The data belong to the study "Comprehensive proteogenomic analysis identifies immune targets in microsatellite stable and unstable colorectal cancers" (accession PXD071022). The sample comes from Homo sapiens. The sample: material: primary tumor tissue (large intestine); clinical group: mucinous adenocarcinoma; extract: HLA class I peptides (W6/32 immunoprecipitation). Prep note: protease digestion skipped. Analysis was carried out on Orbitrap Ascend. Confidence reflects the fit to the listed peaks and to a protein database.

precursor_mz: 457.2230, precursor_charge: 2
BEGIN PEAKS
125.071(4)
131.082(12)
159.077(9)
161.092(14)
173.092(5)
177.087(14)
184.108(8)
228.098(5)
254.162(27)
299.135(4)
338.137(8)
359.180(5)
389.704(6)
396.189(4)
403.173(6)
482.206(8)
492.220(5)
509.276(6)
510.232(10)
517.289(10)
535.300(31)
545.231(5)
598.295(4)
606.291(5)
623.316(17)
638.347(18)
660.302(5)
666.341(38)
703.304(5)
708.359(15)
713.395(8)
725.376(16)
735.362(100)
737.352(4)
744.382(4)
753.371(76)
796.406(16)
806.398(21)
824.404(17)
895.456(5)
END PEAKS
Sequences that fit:
  NPPSNINSA (confidence 0.99)
Chemical formula: C37H60N12O15; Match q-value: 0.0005; From protein: SLAIN motif-containing protein 2 (SLAIN2, Q9P270); Residues: 513-521; Protein's organism: Homo sapiens; Neutral mass: 912.431 Da; Order not shown by the fragments: N1-S4, S8-A9
Peaks accounted for: 623.316 -> b6, 177.087 -> y2, 510.232 -> b5, 159.077 -> y2-H2O, 184.108 -> a2, 606.291 -> b6-NH3, 492.220 -> b5-H2O, 396.189 -> b4